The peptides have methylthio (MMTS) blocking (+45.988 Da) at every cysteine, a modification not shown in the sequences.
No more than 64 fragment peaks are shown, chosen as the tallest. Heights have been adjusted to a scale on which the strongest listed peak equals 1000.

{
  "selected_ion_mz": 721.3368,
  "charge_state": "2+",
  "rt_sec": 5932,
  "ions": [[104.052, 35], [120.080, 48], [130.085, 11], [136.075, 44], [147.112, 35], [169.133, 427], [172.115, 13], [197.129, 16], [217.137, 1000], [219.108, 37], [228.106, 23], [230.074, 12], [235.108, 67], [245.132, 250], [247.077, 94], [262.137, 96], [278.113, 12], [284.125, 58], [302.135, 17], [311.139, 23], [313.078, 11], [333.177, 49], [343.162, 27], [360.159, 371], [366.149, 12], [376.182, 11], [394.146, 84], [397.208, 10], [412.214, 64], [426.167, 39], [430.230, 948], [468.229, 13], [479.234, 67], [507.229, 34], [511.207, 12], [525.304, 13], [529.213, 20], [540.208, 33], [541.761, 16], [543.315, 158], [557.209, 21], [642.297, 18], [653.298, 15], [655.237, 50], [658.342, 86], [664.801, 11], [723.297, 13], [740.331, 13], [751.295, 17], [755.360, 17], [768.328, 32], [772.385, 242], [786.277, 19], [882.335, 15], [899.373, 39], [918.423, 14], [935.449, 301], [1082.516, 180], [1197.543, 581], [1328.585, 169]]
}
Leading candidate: IMDFYNDLPADK
Probability correct: 0.99
Modified residues: none | Molecular formula: C65H96N14O21S | Error: -0.3 ppm | Bonds covered: 11 of 11 | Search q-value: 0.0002 | Organism: Heligmosomoides polygyrus | Observed mass: 1440.659 Da
Fragment ions: 147.112 (y1); 262.137 (y2); 333.177 (y3); 430.230 (y4); 543.315 (y5); 658.342 (y6); 772.385 (y7); 935.449 (y8); 468.229 (y8^2); 1082.516 (y9); 541.761 (y9^2); 1197.543 (y10); 1328.585 (y11); 664.801 (y11^2); 245.132 (b2); 360.159 (b3); 507.229 (b4); 130.085 (y1-17); 525.304 (y5-18); 755.360 (y7-17); 918.423 (y8-17); 882.335 (b7-17); 217.137 (a2); 479.234 (a4); 247.077 (int MD); 278.113 (int YN); 284.125 (int PAD); 311.139 (int FY); 343.162 (int NDL); 394.146 (int MDF); 397.208 (int DLPA); 426.167 (int DFY); 540.208 (int DFYN); 557.209 (int MDFY); 104.052 (imm. M); 120.080 (imm. F); 136.075 (imm. Y)

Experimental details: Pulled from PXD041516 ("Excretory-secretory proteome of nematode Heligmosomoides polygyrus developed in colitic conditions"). Sample origin: Heligmosomoides polygyrus bakeri. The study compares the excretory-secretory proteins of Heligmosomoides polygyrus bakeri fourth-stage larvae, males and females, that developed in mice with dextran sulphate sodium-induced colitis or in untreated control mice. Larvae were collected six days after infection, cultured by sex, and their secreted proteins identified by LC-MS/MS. Sample conditions: material: excretory-secretory products; time: L4 stage (6 days post infection). Peptides were generated by digestion with trypsin. The spectra were recorded on LTQ Orbitrap Elite.